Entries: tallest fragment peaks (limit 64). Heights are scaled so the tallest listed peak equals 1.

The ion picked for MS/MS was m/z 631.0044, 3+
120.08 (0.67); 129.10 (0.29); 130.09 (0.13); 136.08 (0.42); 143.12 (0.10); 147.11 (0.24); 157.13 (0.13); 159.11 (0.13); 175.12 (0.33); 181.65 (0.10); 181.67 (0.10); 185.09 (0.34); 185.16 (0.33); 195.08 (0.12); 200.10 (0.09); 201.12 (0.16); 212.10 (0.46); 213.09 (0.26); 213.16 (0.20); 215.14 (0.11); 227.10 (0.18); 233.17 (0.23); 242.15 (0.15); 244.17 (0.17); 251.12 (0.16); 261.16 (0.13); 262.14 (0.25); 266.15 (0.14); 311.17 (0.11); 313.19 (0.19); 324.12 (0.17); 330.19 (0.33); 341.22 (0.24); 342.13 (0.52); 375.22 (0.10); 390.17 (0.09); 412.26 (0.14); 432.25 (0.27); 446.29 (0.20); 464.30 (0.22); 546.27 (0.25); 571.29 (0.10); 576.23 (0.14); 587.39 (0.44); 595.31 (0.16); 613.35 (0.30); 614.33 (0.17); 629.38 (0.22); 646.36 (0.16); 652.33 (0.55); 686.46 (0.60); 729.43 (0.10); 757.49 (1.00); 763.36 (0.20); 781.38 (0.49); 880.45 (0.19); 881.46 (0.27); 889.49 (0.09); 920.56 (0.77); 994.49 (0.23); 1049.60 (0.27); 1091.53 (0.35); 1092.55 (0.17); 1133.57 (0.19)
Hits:
- VLQAIGFAPNVEGYGLDK (prob. 99%)
Molecular formula: C87H135N21O26; Error: +1.4 ppm; Share of listed intensity explained: 39%; Bond coverage: 14 of 17; Protein match: Dihydrolipoyl dehydrogenase (lpdC, P9WHH9); Residues: 263-280; Species: Mycobacterium tuberculosis; Measured neutral mass: 1889.991 Da
Explained peaks:
120.08 (0.67) F immonium; 129.10 (0.29) y1-H2O; 130.09 (0.13) y1-NH3; 136.08 (0.42) Y immonium; 143.12 (0.10) ?; 147.11 (0.24) y1; 157.13 (0.13) ?; 159.11 (0.13) ?; 175.12 (0.33) ?; 181.65 (0.10) ?; 181.67 (0.10) ?; 185.09 (0.34) ?; 185.16 (0.33) a2; 195.08 (0.12) ?; 200.10 (0.09) ?; 201.12 (0.16) ?; 212.10 (0.46) ?; 213.09 (0.26) ?; 213.16 (0.20) b2; 215.14 (0.11) ?; 227.10 (0.18) ?; 233.17 (0.23) ?; 242.15 (0.15) int. AIG; 244.17 (0.17) ?; 251.12 (0.16) ?; 261.16 (0.13) ?; 262.14 (0.25) y2; 266.15 (0.14) ?; 311.17 (0.11) int. PNV; 313.19 (0.19) int. LQA; 324.12 (0.17) ?; 330.19 (0.33) ?; 341.22 (0.24) b3; 342.13 (0.52) ?; 375.22 (0.10) y3; 390.17 (0.09) ?; 412.26 (0.14) b4; 432.25 (0.27) y4; 446.29 (0.20) ?; 464.30 (0.22) ?; 546.27 (0.25) y10^2; 571.29 (0.10) ?; 576.23 (0.14) ?; 587.39 (0.44) ?; 595.31 (0.16) y5; 613.35 (0.30) ?; 614.33 (0.17) ?; 629.38 (0.22) ?; 646.36 (0.16) ?; 652.33 (0.55) y6; 686.46 (0.60) ?; 729.43 (0.10) b7; 757.49 (1.00) ?; 763.36 (0.20) y7-H2O; 781.38 (0.49) y7; 880.45 (0.19) y8; 881.46 (0.27) ?; 889.49 (0.09) ?; 920.56 (0.77) ?; 994.49 (0.23) y9; 1049.60 (0.27) ?; 1091.53 (0.35) y10; 1092.55 (0.17) ?; 1133.57 (0.19) ?

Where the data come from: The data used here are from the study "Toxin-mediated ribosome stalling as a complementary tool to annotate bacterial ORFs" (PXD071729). Source organism: Mycobacterium tuberculosis H37Rv. Protease: trypsin. What were the spectra measured on? Orbitrap Eclipse.